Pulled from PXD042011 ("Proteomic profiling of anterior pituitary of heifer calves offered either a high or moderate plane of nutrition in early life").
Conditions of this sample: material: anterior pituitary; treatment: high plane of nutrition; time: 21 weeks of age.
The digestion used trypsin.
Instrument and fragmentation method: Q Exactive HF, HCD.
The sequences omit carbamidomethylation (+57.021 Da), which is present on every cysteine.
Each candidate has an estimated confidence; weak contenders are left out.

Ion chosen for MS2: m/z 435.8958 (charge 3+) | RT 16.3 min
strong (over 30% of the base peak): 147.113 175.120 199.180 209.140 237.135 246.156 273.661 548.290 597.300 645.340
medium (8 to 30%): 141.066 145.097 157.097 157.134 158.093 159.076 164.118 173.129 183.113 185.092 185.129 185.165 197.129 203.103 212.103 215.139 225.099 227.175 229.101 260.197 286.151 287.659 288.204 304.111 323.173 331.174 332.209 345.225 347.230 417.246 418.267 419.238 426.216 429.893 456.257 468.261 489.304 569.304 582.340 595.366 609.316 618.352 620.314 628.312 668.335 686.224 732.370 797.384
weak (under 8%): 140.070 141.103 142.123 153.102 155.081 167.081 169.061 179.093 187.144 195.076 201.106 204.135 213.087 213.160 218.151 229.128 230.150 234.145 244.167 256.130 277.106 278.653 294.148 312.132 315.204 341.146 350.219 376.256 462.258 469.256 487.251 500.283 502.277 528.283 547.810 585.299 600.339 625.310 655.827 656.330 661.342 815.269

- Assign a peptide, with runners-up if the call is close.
  1) HVISHSPMLER, probability 99%

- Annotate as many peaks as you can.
  175.12 y(1), 417.25 y(3), 548.29 y(4), 645.34 y(5), 323.17 y(5)^2, 732.37 y(6), 237.14 b(2), 350.22 b(3), 287.66 b(5)^2, 661.34 b(6), 331.17 b(6)^2, 158.09 y(1)-NH3, 286.15 y(2)-H2O, 628.31 y(5)-NH3, 426.22 y(7)-H2O^2, 332.21 b(3)-H2O, 419.24 b(4)-H2O, 278.65 b(5)-H2O^2, 209.14 a(2), 429.89 p-H2O^3, 312.13 SHS internal

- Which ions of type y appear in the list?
  y1, y3, y4, y5 and y6.

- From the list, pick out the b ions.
  b2, b3, b5 and b6.

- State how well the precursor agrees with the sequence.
  The error is -0.3 ppm relative to the theoretical m/z of 435.8959.

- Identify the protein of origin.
  Synaptopodin (SYNPO, E1BA93), residues 530 to 540.